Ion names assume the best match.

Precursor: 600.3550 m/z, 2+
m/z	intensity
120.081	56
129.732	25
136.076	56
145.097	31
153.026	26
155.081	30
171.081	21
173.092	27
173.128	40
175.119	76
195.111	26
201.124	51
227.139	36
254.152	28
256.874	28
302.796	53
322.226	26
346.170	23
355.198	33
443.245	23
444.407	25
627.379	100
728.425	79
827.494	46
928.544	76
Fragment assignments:
| m/z | ion |
|---|---|
| 175.119 | y1 |
| 627.379 | y5 |
| 728.425 | y6 |
| 827.494 | y7 |
| 928.544 | y8 |
| 173.092 | b2 |
| 155.081 | b2-18 |
| 254.152 | b3-18 |
| 355.198 | b4-18 |
| 145.097 | a2 |
| 173.128 | TV-28 internal |
| 201.124 | TV internal |
First choice: ATVTVTPELLR
Match probability: 99%
Also possible: nothing close
Mods: none; Molecular formula: C53H94N14O17; Calculated mass: 1198.6921 Da; Bonds covered: 6 of 10; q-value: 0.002; Protein: Peptidase S53 domain-containing protein (PROFUN_15294, A0A2P6MMB1); Position in protein: 191-201; Measured neutral mass: 1198.695 Da

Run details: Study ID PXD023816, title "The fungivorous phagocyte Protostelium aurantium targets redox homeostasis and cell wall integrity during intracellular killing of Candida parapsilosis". Species listed for the study: Lodderomyces parapsilosis and Planoprotostelium fungivorum. Sample conditions: material: amoeba trophozoite cytoplasmic granules; medium: 2 mM phosphate buffer with Candida parapsilosis as food; extract: 2% acetic acid extract of membrane pellet, 10 kDa concentrated. Digestion was done with trypsin. Data were collected on Q Exactive HF.